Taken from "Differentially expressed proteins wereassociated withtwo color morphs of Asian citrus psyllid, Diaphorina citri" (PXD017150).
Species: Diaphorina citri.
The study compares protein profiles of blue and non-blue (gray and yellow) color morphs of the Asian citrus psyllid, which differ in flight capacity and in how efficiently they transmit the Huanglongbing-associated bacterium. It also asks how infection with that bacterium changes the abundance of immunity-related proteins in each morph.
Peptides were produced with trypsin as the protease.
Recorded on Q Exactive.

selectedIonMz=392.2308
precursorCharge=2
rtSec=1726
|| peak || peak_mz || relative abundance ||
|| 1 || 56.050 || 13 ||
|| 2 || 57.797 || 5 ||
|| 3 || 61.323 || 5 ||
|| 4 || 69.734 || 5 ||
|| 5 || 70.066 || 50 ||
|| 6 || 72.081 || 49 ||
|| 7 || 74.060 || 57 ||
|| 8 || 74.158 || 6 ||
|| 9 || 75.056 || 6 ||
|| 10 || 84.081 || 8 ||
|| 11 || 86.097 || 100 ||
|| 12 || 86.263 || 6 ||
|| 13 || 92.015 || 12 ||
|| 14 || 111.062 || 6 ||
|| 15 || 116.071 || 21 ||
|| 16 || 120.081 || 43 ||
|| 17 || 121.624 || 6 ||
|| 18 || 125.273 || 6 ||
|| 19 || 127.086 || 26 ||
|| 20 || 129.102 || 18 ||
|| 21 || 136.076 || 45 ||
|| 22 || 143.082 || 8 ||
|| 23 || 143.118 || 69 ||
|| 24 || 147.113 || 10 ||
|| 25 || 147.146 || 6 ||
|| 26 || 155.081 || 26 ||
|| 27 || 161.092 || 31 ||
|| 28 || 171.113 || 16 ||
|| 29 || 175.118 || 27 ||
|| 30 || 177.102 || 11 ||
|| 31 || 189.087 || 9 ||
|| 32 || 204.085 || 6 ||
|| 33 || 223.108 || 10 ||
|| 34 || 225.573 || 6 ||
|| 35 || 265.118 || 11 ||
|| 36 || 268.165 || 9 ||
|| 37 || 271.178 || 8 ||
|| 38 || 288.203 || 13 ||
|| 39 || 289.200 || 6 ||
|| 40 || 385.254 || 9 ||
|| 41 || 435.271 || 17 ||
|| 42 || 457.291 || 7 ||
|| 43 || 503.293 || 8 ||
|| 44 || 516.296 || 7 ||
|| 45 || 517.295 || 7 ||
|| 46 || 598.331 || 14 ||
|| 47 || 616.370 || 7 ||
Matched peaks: 70.066 -> imm(P) | 86.097 -> imm(L/I) | 127.086 -> a2 | 155.081 -> b2 | 175.118 -> y1 | 268.165 -> b3 | 271.178 -> y2-NH3 | 288.203 -> y2 | 385.254 -> y3 | 516.296 -> y4
Top candidate: GPLMPIR
Confidence: 98%
Modified residues: none
Calculated monoisotopic mass: 782.4473 Da
Mass error: -0.3 ppm
Backbone bonds with an ion: 5 of 6
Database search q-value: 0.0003
Order taken from the database: G1-P2